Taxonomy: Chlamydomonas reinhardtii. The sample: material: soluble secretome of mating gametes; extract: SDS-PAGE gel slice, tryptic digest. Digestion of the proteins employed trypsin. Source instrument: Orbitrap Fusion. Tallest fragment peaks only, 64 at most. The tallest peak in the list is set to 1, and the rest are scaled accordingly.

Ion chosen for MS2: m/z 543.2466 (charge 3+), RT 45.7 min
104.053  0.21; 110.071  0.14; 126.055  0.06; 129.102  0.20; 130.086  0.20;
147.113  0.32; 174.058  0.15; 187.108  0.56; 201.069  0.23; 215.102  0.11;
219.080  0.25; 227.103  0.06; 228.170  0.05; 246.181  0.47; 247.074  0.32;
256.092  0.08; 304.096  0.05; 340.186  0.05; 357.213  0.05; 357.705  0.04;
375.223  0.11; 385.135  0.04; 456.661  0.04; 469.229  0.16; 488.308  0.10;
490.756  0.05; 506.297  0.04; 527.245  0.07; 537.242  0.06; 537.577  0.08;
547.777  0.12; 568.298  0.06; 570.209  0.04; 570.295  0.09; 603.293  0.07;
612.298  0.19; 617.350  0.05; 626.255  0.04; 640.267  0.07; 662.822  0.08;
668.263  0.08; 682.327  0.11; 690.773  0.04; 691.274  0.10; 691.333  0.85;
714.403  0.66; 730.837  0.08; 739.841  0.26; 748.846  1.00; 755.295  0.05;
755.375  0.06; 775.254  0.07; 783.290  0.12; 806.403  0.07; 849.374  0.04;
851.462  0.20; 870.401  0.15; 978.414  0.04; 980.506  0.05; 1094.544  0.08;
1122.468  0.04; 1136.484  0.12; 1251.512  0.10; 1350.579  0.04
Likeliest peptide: MDGTENEHPEIEVK - 0.99
Modified residues: none; Calculated mass: 1626.7196 Da; Matched intensity: 71%; Backbone bonds with an ion: 13 of 13; Source protein: Protein disulfide-isomerase (PDI, O48949); Protein positions: 451-464; Taxon: Chlamydomonas reinhardtii; Precursor neutral mass: 1626.718 Da
Identified fragments:
  104.053 imm(M)
  110.071 imm(H)
  129.102 y1-H2O
  130.086 y1-NH3
  147.113 y1
  219.080 a2
  227.103 int(PE)
  228.170 y2-H2O
  246.181 y2
  247.074 b2
  304.096 b3
  340.186 int(PEI)
  357.213 y3-H2O
  357.705 y6++
  375.223 y3
  469.229 int(PEIE)
  488.308 y4
  490.756 y8++
  537.242 precursor-H2O+++
  537.577 precursor-H2O+++ isotope
  547.777 y9++
  568.298 int(PEIEV)
  603.293 y10-H2O++
  612.298 y10++
  617.350 y5
  662.822 y11++
  682.327 y12-H2O++
  691.333 y12++
  714.403 y6
  739.841 y13-H2O++
  748.846 y13++
  851.462 y7
  980.506 y8
  1094.544 y9